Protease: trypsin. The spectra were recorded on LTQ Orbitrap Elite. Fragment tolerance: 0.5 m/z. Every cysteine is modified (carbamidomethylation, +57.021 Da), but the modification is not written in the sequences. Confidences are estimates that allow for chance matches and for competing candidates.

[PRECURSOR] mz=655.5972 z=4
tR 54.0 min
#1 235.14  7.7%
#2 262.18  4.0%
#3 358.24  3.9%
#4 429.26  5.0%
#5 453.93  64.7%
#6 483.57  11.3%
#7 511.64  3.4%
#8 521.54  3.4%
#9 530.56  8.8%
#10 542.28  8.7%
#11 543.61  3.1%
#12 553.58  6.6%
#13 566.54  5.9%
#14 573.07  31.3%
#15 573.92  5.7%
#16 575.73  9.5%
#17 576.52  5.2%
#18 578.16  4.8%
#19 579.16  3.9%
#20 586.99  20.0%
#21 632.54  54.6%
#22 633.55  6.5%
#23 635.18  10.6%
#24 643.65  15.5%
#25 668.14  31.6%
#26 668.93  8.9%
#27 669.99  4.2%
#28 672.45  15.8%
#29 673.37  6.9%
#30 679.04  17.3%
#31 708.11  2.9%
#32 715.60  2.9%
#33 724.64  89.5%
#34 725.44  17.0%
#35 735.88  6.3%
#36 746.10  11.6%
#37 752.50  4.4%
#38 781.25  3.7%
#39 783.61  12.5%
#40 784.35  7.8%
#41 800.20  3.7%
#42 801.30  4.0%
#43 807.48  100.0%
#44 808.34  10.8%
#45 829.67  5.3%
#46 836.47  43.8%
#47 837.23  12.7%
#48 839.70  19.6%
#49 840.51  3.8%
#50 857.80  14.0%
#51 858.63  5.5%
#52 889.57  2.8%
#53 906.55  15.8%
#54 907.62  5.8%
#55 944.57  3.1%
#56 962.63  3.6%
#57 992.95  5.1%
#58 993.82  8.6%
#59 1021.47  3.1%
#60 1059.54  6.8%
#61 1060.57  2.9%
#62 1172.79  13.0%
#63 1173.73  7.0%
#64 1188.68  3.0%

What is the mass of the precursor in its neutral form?
2618.360 Da. Working: subtract the proton mass 1.00728 from the m/z, then multiply by 4.

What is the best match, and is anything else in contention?
LSALLHPDDPILALEDPHPALEDK
Est. probability: 99%

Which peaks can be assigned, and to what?
y22+++ at 807.48 | y13++ at 724.64 | y8++ at 453.93 | y11++ at 632.54 | y23+++ at 836.47 | y12++ at 668.14 | b11++ at 586.99 | b13++ at 679.04 | y8 at 906.55 | y6 at 672.45 | b12++ at 643.65 | b16++ at 857.80 | b11 at 1172.79 | y21+++ at 783.61 | y20+++ at 746.10 | y13+++ at 483.57 | y10++ or y5 at 575.73 | b10++ at 530.56 | b11 13C at 1173.73 | y6 13C at 673.37 | b10 at 1059.54 | y8 13C at 907.62 | y2 at 262.18 | b15++ at 800.20 | b9 at 962.63 | y9 at 1021.47 | b10 13C at 1060.57 | y8-NH3 at 889.57

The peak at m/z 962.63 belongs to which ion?
The ion at m/z 962.63 is b9, corresponding to the first 9 residues (LSALLHPDD), charge 1+.

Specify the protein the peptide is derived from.
AMP-dependent synthetase/ligase domain-containing protein (Tb06.4M18.120, Q584V5), residues 257 to 280.